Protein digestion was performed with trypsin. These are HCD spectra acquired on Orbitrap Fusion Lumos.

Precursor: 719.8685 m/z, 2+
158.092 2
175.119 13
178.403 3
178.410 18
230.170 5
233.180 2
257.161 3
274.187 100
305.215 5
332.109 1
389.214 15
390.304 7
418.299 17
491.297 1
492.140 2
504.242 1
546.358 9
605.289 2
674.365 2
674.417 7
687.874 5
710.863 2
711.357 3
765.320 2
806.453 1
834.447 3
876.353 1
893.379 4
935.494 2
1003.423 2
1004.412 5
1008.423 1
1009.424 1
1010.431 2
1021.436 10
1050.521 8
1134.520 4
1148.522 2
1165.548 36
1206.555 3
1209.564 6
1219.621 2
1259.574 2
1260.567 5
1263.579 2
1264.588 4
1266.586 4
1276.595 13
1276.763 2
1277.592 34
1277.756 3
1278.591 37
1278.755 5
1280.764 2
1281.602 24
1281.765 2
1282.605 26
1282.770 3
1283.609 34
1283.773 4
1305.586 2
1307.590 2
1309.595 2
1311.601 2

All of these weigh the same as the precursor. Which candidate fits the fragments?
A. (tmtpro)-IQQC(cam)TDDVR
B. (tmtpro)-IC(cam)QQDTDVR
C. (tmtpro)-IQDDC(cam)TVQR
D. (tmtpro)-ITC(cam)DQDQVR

Answer: A, (tmtpro)-IQQC(cam)TDDVR.

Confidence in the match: 0.99
Peak annotations: 175.119 (y1); 274.187 (y2); 389.214 (y3); 504.242 (y4); 605.289 (y5); 765.320 (y6); 893.379 (y7); 1021.436 (y8); 418.299 (b1); 546.358 (b2); 674.417 (b3); 834.447 (b4); 935.494 (b5); 1050.521 (b6); 1165.548 (b7); 158.092 (y1-NH3); 257.161 (y2-NH3); 876.353 (y7-NH3); 1003.423 (y8-H2O); 1004.412 (y8-NH3); 1148.522 (b7-NH3); 390.304 (a1); 806.453 (a4); 710.863 (p-H2O++); 711.357 (p-NH3++); 332.109 (int TDD); 492.140 (int C(cam)TDD); 305.215 (whole tag)